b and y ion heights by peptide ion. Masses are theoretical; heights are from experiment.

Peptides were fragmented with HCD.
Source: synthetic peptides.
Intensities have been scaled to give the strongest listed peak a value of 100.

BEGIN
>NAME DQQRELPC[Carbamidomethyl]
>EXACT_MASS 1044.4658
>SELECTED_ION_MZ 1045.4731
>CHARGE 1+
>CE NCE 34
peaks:
[930.446, 100.0] <y7>
[867.432, 7.0] <b7>
[802.388, 5.0] <y6>
[770.379, 29.0] <b6>
[674.329, 8.0] <y5>
[657.295, 39.0] <b5>
[528.253, 28.0] <b4>
[389.185, 14.0] <y3>
[372.151, 14.0] <b3>
[276.101, 62.0] <y2>
[244.093, 17.0] <b2>
[179.048, 7.0] <y1>
END

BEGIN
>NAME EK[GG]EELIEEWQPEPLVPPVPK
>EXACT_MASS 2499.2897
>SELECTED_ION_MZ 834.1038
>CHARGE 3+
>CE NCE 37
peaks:
[1114.526, 7.0] <b8>
[1072.640, 19.0] <y10>
[985.484, 4.0] <b7>
[975.587, 2.0] <y9>
[856.441, 6.0] <b6>
[846.545, 22.0] <y8>
[749.492, 2.0] <y7>
[743.357, 7.0] <b5>
[636.408, 9.0] <y6>
[630.273, 1.0] <b4>
[537.340, 100.0] <y5>
[501.230, 5.0] <b3>
[440.287, 3.0] <y4>
[423.776, 6.0] <y8^2+>
[372.188, 9.0] <b2>
[244.166, 19.0] <y2>
[147.113, 2.0] <y1>
END

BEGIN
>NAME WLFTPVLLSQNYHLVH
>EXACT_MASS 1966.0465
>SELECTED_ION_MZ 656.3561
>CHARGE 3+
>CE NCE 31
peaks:
[1419.774, 7.0] <y12>
[1322.722, 4.0] <y11>
[1223.653, 18.0] <y10>
[1110.569, 29.0] <y9>
[997.485, 47.0] <y8>
[910.453, 8.0] <y7>
[890.991, 4.0] <y15^2+>
[834.449, 12.0] <y14^2+>
[782.394, 13.0] <y6>
[760.915, 23.0] <y13^2+>
[710.391, 100.0] <y12^2+>
[668.352, 8.0] <y5>
[661.864, 6.0] <y11^2+>
[645.340, 4.0] <b5>
[612.330, 18.0] <y10^2+>
[555.788, 7.0] <y9^2+>
[548.287, 6.0] <b4>
[505.288, 16.0] <y4>
[499.246, 10.0] <y8^2+>
[455.730, 2.0] <y7^2+>
[447.239, 13.0] <b3>
[391.701, 2.0] <y6^2+>
[368.229, 12.0] <y3>
[300.171, 69.0] <b2>
[255.145, 76.0] <y2>
[253.148, 1.0] <y4^2+>
[156.077, 58.0] <y1>
END

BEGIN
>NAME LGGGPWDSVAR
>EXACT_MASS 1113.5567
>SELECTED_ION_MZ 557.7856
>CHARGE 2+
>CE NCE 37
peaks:
[1001.480, 96.0] <y10>
[944.458, 35.0] <y9>
[887.437, 20.0] <y8>
[830.416, 49.0] <y7>
[733.363, 78.0] <y6>
[547.283, 100.0] <y5>
[444.222, 6.0] <y8^2+>
[432.257, 86.0] <y4>
[415.711, 63.0] <y7^2+>
[367.185, 2.0] <y6^2+>
[345.224, 10.0] <y3>
[285.156, 6.0] <b4>
[246.156, 15.0] <y2>
[228.134, 12.0] <b3>
[175.119, 30.0] <y1>
[171.113, 30.0] <b2>
END

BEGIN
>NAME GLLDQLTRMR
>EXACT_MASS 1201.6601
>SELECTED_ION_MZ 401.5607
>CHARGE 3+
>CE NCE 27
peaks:
[516.785, 100.0] <y8^2+>
[460.243, 33.0] <y7^2+>
[402.729, 22.0] <y6^2+>
[175.119, 5.0] <y1>
[171.113, 7.0] <b2>
END

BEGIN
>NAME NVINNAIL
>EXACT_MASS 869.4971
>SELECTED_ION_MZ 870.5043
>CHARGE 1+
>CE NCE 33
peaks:
[739.410, 5.0] <b7>
[626.326, 100.0] <b6>
[555.289, 21.0] <b5>
[441.246, 14.0] <b4>
[327.203, 45.0] <b3>
[245.186, 3.0] <y2>
[214.119, 83.0] <b2>
END

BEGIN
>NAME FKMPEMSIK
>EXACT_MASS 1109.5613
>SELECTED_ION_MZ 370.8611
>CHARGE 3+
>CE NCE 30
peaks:
[835.405, 9.0] <y7>
[704.365, 52.0] <y6>
[633.307, 10.0] <b5>
[607.312, 13.0] <y5>
[504.264, 12.0] <b4>
[482.254, 2.0] <y8^2+>
[478.269, 69.0] <y4>
[407.211, 66.0] <b3>
[352.686, 12.0] <y6^2+>
[347.229, 79.0] <y3>
[317.157, 6.0] <b5^2+>
[276.171, 54.0] <b2>
[260.197, 34.0] <y2>
[204.109, 5.0] <b3^2+>
[147.113, 100.0] <y1>
END